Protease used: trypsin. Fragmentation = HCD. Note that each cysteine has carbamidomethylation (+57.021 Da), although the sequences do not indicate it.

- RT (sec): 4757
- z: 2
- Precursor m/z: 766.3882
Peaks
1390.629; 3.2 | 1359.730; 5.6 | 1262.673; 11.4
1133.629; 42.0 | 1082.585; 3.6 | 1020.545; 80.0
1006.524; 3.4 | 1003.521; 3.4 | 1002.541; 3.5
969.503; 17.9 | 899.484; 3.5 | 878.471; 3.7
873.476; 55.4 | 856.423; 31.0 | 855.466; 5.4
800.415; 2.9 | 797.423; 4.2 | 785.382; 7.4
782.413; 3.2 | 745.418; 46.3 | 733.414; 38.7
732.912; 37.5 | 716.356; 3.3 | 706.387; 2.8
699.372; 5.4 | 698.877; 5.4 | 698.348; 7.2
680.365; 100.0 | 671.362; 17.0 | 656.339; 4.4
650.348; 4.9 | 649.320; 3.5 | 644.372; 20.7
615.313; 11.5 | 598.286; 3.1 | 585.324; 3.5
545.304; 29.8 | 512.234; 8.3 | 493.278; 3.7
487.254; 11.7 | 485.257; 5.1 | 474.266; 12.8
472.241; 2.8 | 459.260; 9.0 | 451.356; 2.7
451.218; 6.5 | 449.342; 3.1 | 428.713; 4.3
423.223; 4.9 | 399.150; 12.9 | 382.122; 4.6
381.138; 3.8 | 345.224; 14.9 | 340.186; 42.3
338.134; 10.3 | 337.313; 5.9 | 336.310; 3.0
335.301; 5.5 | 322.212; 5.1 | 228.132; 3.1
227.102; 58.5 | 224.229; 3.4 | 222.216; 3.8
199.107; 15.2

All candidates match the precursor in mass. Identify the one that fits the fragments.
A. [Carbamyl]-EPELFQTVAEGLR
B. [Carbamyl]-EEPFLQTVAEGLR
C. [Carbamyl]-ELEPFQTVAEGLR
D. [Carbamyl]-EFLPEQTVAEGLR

A, namely [Carbamyl]-EPELFQTVAEGLR.

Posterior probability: 99%
Explained peaks:
680.365  y12(2+)
1020.545  y9
227.102  internal-PE
873.476  y8
745.418  y7
340.186  internal-PEL
1133.629  y10
545.304  y5
644.372  y6
671.362  y12-H2O(2+)
199.107  internal-PE-CO
345.224  y3
399.150  b3
474.266  y4
487.254  internal-PELF
615.313  internal-PELFQ
1262.673  y11
512.234  b4
1359.730  y12
855.466  y8-H2O
381.138  b3-H2O
1002.541  y9-H2O
1003.521  y9-NH3
716.356  internal-PELFQT